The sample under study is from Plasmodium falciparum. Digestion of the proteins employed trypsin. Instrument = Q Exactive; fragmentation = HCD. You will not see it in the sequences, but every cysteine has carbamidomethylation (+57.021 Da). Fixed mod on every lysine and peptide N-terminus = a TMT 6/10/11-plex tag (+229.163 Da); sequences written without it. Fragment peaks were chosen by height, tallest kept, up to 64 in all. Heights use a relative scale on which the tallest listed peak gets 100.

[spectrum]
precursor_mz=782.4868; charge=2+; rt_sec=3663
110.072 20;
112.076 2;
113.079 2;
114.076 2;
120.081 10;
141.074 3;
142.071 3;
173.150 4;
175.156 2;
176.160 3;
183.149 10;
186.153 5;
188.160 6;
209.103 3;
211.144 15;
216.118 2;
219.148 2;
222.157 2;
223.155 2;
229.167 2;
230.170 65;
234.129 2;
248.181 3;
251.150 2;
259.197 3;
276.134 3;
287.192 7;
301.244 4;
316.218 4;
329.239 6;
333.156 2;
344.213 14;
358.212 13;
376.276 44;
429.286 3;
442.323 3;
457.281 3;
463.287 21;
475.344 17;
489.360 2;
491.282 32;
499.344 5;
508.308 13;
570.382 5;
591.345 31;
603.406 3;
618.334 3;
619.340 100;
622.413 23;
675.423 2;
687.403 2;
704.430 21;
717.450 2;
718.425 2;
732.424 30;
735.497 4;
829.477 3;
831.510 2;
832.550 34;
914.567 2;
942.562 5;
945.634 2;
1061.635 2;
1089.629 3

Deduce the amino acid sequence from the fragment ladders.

The 2+ precursor at m/z 782.4868 corresponds to a neutral mass of 1562.959 Da.

From the C-terminus, the y series, with water plus one proton (19.018) as its origin:
y1 376.276: +357.258 = K(+229.16)
y2 475.344: +99.068 = V
y3 622.413: +147.069 = F
y4 735.497: +113.084 = L/I
y5 832.550: +97.053 = P
y6 945.634: +113.084 = L/I
Mass difference, last y ion to MH+: 618.33 = a stretch that the mass alone does not identify

b-ion ladder, read starting at the N-terminus, from a single proton (1.007):
b1 287.192: +286.185 = G with the terminal +229.16
b2 344.213: +57.021 = G
b3 491.282: +147.069 = F
b4 619.340: +128.058 = Q
b5 732.424: +113.084 = L/I
b6 829.477: +97.053 = P
b7 942.562: +113.085 = L/I
b8 1089.629: +147.067 = F
Remainder from the last b ion to MH+ minus water: 456.33 = a gap that could be K(+229.16) + V

The peptide comes out as GGFQIPIFVK, calculated mass 1562.959 Da. Telling L from I takes more than these masses.

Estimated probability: 99%
Fragment assignments: F immonium at 120.081, IP-CO internal at 183.149, IP internal at 211.144, tag ion at 230.170, a1 at 259.197, FQ internal at 276.134, b1 at 287.192, a2 at 316.218, GFQ internal at 333.156, b2 at 344.213, PIF internal at 358.212, y1 at 376.276, PIFV internal at 457.281, a3 at 463.287, y2 at 475.344, b3 at 491.282, a4 at 591.345, b4 at 619.340, y3 at 622.413, a5 at 704.430, b5 at 732.424, y4 at 735.497, b6 at 829.477, y5 at 832.550, a7 at 914.567, b7 at 942.562, y6 at 945.634, a8 at 1061.635, b8 at 1089.629